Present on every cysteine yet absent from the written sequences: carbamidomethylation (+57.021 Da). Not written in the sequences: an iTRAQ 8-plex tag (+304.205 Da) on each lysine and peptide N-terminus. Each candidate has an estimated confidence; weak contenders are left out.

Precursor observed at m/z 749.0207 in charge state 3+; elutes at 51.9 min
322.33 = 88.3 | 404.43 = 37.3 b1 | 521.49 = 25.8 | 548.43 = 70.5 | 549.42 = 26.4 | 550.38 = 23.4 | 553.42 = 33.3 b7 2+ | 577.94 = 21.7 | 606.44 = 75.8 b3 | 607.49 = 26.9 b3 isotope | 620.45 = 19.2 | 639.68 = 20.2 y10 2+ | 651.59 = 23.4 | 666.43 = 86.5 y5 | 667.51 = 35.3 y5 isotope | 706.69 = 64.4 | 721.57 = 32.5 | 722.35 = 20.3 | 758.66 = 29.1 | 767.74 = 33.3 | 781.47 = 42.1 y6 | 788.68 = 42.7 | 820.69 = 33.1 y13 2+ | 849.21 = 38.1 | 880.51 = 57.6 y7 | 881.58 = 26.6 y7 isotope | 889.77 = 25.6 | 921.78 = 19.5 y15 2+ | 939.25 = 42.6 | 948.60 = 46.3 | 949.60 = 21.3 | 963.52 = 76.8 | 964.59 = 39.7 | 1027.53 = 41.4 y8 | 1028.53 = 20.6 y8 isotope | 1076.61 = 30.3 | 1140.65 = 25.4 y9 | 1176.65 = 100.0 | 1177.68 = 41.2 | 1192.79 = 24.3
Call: VSDNM(ox)THLM(ox)VDFSQER, 0.99
Mods: oxidation on M5 and oxidation on M9
Elemental formula: C86[13C]7H149N26[15N]O33S2
Intensity explained: 37%
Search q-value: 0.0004
From protein: Fibronectin type III and SPRY domain containing 1-like (Fsd1l, A0A0G2JZ60)
Precursor neutral mass: 2244.040 Da
Residues whose order the peaks leave open: S2-D3, N4-T6, F12-R16

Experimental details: Species of origin: Rattus rattus. Sample details: material: INS-1E insulinoma cells; strain: INS-1E. Digestion enzyme: trypsin. Fragmentation: CID; instrument: LTQ Orbitrap Velos. Fragment m/z values are accurate only to about 0.5.